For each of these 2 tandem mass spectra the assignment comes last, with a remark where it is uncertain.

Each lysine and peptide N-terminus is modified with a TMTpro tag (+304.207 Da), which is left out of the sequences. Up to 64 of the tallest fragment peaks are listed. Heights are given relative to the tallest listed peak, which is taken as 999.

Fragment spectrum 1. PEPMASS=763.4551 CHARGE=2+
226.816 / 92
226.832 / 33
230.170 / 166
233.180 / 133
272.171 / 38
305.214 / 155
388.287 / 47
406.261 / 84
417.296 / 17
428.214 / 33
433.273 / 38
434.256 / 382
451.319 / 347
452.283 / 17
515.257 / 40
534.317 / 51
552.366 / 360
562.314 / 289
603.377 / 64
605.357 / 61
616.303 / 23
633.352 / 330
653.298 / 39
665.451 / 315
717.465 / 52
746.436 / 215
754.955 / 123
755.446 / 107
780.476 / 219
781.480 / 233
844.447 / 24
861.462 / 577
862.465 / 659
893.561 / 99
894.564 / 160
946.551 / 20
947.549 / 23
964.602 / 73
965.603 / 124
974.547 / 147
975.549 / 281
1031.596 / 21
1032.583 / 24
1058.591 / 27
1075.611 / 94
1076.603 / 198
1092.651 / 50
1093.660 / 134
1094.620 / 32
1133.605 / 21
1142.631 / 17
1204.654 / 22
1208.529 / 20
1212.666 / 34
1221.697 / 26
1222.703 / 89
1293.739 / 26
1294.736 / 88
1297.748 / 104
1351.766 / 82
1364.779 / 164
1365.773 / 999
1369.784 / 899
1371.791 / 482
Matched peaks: 305.214 is intact tag; 406.261 is a1+; 428.214 is internal QALD; 434.256 is b1+; 451.319 is y1+; 534.317 is a2+; 552.366 is y2+; 562.314 is b2+; 605.357 is a3+; 633.352 is b3+; 665.451 is y3+; 746.436 is b4+; 780.476 is y4+; 861.462 is b5+; 893.561 is y5+; 946.551 is a6+; 947.549 is a6+ iso1; 964.602 is y6+; 974.547 is b6+; 1092.651 is y7+
Plausible peptides:
1. EQALDITK | 50%
2. EQALDLTK | 50%
The sequence fits with Ile and with Leu.

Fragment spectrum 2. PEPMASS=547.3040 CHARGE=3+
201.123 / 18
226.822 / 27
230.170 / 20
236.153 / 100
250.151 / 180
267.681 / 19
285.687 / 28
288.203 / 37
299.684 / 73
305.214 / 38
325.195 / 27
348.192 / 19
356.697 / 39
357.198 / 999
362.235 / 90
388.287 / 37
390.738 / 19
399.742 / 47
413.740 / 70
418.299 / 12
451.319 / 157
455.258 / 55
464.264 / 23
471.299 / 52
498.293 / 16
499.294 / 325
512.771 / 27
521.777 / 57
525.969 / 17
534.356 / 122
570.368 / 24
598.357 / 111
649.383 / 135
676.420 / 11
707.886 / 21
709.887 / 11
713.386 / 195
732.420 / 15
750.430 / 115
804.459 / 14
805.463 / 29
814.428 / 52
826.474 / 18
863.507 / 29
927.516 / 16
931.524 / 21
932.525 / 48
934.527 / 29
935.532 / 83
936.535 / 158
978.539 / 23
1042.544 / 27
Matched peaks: 250.151 is b2++; 299.684 is b3++; 305.214 is intact tag; 348.192 is b4-H2O++; 357.198 is b4++; 362.235 is b1+; 413.740 is b5++; 451.319 is y1+; 455.258 is b6-H2O++; 464.264 is b6++; 471.299 is a2+; 499.294 is b2+; 512.771 is b7-H2O++; 521.777 is b7++; 525.969 is prec-CH4SO+++; 534.356 is y2-CH4SO+; 570.368 is a3+; 598.357 is b3+; 649.383 is y3-CH4SO+; 713.386 is b4+; 750.430 is y4-CH4SO+; 814.428 is y4+; 826.474 is b5+; 927.516 is b6+; 978.539 is y6-CH4SO+; 1042.544 is b7+
Plausible peptides:
1. GHVDLTDM(ox)K | 99%

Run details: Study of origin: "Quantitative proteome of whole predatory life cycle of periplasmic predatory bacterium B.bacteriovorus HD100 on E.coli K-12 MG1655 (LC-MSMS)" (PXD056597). The sample was prepared from Bdellovibrio bacteriovorus HD100. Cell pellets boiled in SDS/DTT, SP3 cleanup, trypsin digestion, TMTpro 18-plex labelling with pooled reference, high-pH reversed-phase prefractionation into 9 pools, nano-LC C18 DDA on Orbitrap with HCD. Sample details: strain: HD100 and K-12 MG1655; material: cell pellet; genotype: wild type; medium: Ca/HEPES buffer. Digestion: trypsin. Measured on Orbitrap Fusion Lumos.